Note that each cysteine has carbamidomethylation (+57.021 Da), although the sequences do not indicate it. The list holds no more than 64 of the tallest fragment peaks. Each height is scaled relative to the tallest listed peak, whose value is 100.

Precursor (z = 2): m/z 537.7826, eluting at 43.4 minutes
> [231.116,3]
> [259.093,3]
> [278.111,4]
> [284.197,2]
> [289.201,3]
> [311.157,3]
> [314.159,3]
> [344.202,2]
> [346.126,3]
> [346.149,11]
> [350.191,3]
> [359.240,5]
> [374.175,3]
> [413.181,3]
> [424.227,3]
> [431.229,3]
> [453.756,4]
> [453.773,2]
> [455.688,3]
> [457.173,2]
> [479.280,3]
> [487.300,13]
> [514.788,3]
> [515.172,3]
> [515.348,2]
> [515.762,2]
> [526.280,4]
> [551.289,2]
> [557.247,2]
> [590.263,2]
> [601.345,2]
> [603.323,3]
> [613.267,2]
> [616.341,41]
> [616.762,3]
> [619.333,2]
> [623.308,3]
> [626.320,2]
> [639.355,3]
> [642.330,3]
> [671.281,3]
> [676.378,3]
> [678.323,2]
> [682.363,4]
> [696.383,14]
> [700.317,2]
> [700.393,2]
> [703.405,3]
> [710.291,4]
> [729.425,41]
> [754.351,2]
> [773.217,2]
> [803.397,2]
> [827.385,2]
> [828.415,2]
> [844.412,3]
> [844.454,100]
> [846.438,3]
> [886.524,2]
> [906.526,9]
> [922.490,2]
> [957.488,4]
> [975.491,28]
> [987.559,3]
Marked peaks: 359.240 (y3 +ALR), 487.300 (y4 +Q), 616.341 (y5 +E), 729.425 (y6 +L), 844.454 (y7 +D), 975.491 (y8 +M), 231.116 (b2 +VM), 957.488 (y8-18)
Putative IDs:
1. VMDLEQALR (99%)
Mods: none
Molecular formula: C45H79N13O15S
Calculated mass: 1073.5539 Da
Intensity explained: 57%
Protein: Nitrogen regulatory protein P-II (glnC, A0A0H3C637)
Order taken from the database: A7-R9

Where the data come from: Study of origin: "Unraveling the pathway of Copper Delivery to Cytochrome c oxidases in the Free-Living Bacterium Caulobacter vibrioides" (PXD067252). The sample was prepared from Caulobacter vibrioides NA1000. Conditions of this sample: strain: NA1000; material: whole cells. Proteins were subjected to digestion with trypsin. Instrument of acquisition: timsTOF Pro.